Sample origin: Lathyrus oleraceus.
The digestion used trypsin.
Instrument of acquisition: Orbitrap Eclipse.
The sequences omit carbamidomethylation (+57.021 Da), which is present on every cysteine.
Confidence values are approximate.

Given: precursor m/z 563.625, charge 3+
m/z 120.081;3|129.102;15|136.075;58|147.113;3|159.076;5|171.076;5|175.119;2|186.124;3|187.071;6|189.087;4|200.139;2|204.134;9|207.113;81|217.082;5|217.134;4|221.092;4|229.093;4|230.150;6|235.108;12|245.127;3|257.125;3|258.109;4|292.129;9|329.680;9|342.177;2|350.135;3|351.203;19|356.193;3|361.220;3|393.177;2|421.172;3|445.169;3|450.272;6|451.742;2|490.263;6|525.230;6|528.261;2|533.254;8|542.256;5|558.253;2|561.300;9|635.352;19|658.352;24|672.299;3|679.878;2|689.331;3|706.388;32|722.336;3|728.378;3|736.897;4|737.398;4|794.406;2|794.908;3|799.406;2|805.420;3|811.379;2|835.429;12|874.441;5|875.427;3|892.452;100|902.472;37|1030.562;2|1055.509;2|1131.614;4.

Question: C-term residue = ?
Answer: The residue is arginine (R).

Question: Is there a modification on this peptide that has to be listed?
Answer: Nope.

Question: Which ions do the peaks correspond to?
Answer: y1 +R (175.119), y3 +VS (361.220), y4 +E (490.263), y5 +A (561.300), y6 +P (658.352), y6(2+) (329.680), y7 +F (805.420), y8 +P (902.472), y8(2+) (451.742), y9 +K (1030.562), y10 +T (1131.614), y12(2+) +NI (679.878), y13(2+) +N (736.897), y14(2+) +D (794.406), b2 +TD (217.082), b4 +NN (445.169), b5 +I (558.253), y2-NH3 (245.127), y13-NH3(2+) (728.378), a2 (189.087), internal-NNI (342.177), immonium F (120.081), y13(2+) iso1 (737.398), y14(2+) iso1 (794.908)

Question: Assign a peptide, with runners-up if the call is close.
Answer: {"TDNNITKPFPAEVSR": 0.99}

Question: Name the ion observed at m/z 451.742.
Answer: The peak at m/z 451.742 is the ion y8(2+), which here means the last 8 residues (PFPAEVSR), charge 2+.